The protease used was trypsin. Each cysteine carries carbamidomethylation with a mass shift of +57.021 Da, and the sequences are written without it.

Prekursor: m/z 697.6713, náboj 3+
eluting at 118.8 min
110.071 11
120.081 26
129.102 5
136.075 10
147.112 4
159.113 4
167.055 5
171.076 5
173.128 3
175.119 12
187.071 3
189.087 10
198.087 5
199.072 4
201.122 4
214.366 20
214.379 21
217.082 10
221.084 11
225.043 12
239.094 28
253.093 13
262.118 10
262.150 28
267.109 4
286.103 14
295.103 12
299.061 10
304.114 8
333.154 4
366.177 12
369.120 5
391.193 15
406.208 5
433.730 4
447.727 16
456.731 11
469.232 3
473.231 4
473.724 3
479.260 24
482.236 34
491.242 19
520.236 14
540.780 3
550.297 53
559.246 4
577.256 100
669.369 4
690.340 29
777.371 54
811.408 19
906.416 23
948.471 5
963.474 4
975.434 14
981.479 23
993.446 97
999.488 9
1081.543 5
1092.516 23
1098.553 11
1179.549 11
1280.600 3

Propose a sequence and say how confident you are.
- HDLIAFNTSVSESLGEESR [near certain]

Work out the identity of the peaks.
175.119 (y_1), 262.150 (y_2), 391.193 (y_3), 520.236 (y_4), 577.256 (y_5), 690.340 (y_6), 777.371 (y_7), 906.416 (y_8), 993.446 (y_9), 1092.516 (y_10), 1179.549 (y_11), 1280.600 (y_12), 253.093 (b_2), 366.177 (b_3), 479.260 (b_4), 550.297 (b_5), 811.408 (b_7), 406.208 (b_7++), 456.731 (b_8++), 999.488 (b_9), 1098.553 (b_10), 559.246 (y_5-H2O), 975.434 (y_9-H2O), 447.727 (b_8-H2O++), 981.479 (b_9-H2O), 491.242 (b_9-H2O++), 540.780 (b_10-H2O++), 171.076 (internal-TS-H2O), 173.128 (internal-SL-CO), 187.071 (internal-GE), 189.087 (internal-TS), 199.072 (internal-SE-H2O), 201.122 (internal-SL), 217.082 (internal-SE), 262.118 (internal-FN), 286.103 (internal-SES-H2O), 304.114 (internal-SES), 333.154 (internal-AFN), 110.071 (immonium H), 120.081 (immonium F)